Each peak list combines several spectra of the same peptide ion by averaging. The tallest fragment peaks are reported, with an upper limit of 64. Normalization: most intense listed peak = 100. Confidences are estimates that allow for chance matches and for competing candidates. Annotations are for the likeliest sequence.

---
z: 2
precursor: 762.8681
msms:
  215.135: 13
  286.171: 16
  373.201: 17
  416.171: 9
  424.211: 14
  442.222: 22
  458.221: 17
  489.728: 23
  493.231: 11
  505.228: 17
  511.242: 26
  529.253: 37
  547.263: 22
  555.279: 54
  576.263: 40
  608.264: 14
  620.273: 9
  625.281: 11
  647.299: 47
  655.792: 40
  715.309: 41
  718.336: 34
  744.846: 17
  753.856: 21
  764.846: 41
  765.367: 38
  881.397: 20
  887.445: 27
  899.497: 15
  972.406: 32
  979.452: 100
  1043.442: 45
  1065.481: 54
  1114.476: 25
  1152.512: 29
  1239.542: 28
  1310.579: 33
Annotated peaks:
  215.135 b2
  286.171 b3
  373.201 b4
  442.222 b5-H2O
  489.728 y9^2
  505.228 y4
  529.253 b6-H2O
  547.263 b6
  576.263 y5
  620.273 y12^2
  647.299 y6
  655.792 y13^2
  718.336 y7
  753.856 prec-H2O^2
  881.397 y8
  1065.481 y10
  1152.512 y11
  1239.542 y12
  1310.579 y13
Ranked matches: {"TIASSSPYAAAQDSR": "very strong"}
Intensity explained: 49%; Cleavages seen: 10 of 14; Residues whose order the peaks leave open: T1-I2, Q12-R15

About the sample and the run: The material is from Zea mays. Tandem mass spectra were obtained by CID.